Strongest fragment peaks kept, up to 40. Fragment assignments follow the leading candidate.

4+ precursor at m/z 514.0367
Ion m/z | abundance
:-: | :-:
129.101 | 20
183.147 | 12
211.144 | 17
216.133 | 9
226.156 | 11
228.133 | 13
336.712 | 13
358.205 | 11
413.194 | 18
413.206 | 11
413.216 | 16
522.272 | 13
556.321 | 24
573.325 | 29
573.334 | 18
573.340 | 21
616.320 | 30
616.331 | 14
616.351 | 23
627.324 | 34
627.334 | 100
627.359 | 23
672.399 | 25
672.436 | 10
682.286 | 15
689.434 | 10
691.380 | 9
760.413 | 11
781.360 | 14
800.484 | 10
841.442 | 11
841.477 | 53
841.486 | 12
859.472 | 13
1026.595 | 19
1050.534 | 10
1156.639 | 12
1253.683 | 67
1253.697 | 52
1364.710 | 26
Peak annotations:
- 129.101: y1-H2O
- 211.144: internal PI
- 216.133: b2
- 226.156: internal KP
- 228.133: internal VQ
- 336.712: b6^2
- 413.206: internal PLSD
- 522.272: y10^2
- 556.321: b5-NH3
- 573.340: b5
- 616.331: y6
- 627.334: y12^2
- 672.399: b6
- 691.380: y13^2
- 841.477: y8
- 1156.639: y11
- 1253.683: y12
- 1364.710: y13-NH3
Sequences that fit:
1) SKPIFVQPLSDPKPVSEGK (confidence 0.90)
Elemental formula: C94H153N23O28; Backbone bonds with an ion: 8 of 18; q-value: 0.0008; Observed mass: 2052.118 Da

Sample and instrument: Experimental condition: organism: Vespa mandarinia; material: venom sac (female wasp); extract: acetone-precipitated protein, SDS-PAGE in-gel tryptic digest. enzyme=trypsin. For these measurements the instrument was TripleTOF 5600+.